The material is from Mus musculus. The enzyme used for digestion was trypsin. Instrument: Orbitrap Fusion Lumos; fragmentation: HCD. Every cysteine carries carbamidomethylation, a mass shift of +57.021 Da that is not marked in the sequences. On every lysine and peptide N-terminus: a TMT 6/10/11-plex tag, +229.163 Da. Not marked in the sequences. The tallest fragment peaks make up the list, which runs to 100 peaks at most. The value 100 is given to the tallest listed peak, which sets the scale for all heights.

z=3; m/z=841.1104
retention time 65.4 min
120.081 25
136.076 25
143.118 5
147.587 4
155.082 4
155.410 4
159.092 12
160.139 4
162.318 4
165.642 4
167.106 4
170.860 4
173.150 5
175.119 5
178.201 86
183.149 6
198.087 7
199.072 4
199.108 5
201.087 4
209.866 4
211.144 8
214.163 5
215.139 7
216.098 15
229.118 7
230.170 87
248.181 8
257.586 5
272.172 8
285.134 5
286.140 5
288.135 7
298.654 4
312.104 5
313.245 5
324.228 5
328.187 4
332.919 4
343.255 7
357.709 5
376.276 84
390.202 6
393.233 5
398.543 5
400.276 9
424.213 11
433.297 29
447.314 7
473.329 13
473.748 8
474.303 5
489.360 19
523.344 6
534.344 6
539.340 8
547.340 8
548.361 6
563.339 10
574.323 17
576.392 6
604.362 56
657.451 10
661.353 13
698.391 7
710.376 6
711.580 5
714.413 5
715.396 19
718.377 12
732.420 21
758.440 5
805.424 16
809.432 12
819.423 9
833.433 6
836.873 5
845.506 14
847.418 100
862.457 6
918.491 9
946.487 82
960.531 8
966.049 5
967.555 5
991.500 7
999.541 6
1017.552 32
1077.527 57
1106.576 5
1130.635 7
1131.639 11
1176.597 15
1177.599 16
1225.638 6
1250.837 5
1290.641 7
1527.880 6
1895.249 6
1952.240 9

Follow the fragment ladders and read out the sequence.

For the precursor at m/z 841.1104 in charge state 3+, the neutral mass is 2520.309 Da.

Take water plus a proton (19.018) as the start and read the y series from the C-terminus:
y1 376.276: +357.258 = K(+229.16)
y2 433.297: +57.021 = G
y3 547.340: +114.043 = N
y4 604.362: +57.022 = G
y5 732.420: +128.058 = Q
y6 845.506: +113.086 = L/I
y7 960.531: +115.025 = D
y8 1017.552: +57.021 = G
y9 1130.635: +113.083 = L/I
Taking the last y ion from MH+ leaves 1390.68 = unidentified residues

b series, read from the N-terminus, beginning at a proton (1.007):
b1 390.202: +389.195 = C(+57.02) with the terminal +229.16
b3 574.323: +184.121 = a gap consistent with A + L/I
b4 661.353: +87.030 = S
b5 718.377: +57.024 = G
b6 847.418: +129.041 = E
b7 946.487: +99.069 = V
b8 1077.527: +131.040 = M
b9 1176.597: +99.070 = V
b10 1290.641: +114.044 = N

b 1290.641 plus y 1130.635 differs from the neutral mass plus two protons by 101.05 = T

Sequence with mass gaps: C<184.121>SGEVMVNTLGDLQGNGK. L = Leu or Ile.

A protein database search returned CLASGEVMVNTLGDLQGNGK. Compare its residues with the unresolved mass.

LA weighs 184.121, for the gap of 184.121.
Total: 2520.308 Da calculated, 2520.309 Da from the precursor.

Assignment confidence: almost certain, 99%
Matched peaks: b(6) 847.418, cleaved tag 230.170, y(1) 376.276, b(7) 946.487, b(8) 1077.527, y(4) 604.362, y(8) 1017.552, y(2) 433.297, y(5) 732.420, y(5)-NH3 715.396, b(3) 574.323, b(9) iso1 1177.599, internal NT 216.098, b(9) 1176.597, y(6) 845.506, b(4) 661.353, b(5) 718.377, a(6) 819.423, a(7) 918.491, y(7) 960.531, y(3) 547.340, y(9) 1130.635, internal EV 229.118, internal TL 215.139, internal NT-H2O 198.087, b(10) 1290.641, b(1) 390.202, y(8)-H2O 999.541, internal GEV 286.140